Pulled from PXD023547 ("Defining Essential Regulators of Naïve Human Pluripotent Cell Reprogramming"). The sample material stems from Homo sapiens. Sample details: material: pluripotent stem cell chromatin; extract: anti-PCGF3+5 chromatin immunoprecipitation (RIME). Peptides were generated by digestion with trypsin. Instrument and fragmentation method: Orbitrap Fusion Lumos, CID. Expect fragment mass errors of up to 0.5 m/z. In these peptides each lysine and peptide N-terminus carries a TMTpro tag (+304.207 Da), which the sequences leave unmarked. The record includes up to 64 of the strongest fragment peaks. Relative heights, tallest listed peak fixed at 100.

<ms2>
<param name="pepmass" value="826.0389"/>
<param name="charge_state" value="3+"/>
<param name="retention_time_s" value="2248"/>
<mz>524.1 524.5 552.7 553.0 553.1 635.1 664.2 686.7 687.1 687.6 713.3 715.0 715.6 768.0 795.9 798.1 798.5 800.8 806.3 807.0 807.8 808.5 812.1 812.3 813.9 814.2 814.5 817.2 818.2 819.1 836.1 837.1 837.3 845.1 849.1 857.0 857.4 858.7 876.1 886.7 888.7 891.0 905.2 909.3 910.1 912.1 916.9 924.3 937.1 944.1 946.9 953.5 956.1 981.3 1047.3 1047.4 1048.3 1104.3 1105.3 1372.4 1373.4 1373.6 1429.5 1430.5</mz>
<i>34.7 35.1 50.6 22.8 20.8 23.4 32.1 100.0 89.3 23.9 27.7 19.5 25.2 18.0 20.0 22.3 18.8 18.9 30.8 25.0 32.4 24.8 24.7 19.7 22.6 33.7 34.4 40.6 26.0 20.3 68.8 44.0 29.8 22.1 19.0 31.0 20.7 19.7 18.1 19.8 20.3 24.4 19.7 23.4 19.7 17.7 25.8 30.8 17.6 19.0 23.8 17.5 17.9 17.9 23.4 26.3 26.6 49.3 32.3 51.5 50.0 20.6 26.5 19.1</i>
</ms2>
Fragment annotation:
| m/z | ion |
|---|---|
| 635.1 | y7 |
| 836.1 | y10 |
| 1047.4 | y13 |
| 524.5 | y13++ |
| 1104.3 | y14 |
| 552.7 | y14++ |
| 858.7 | y20++ |
| 664.2 | b4 |
| 924.3 | b6 |
| 981.3 | b7 |
| 1372.4 | b11 |
| 1429.5 | b12 |
| 715.6 | b12++ |
| 956.1 | b19++ |
| 876.1 | y11-NH3 |
| 946.9 | b19-H2O++ |
| 837.1 | y10 isotope |
| 1105.3 | y14 isotope |
| 1373.4 | b11 isotope |
| 1430.5 | b12 isotope |
Best candidate: NMGGPYGGGNYGPGGSGGS(-h2o)GGYGGR - 25%; alternatively NMGGPYGGGNYGPGGS(-h2o)GGSGGYGGR - 15%; alternatively another sequence or form - 60%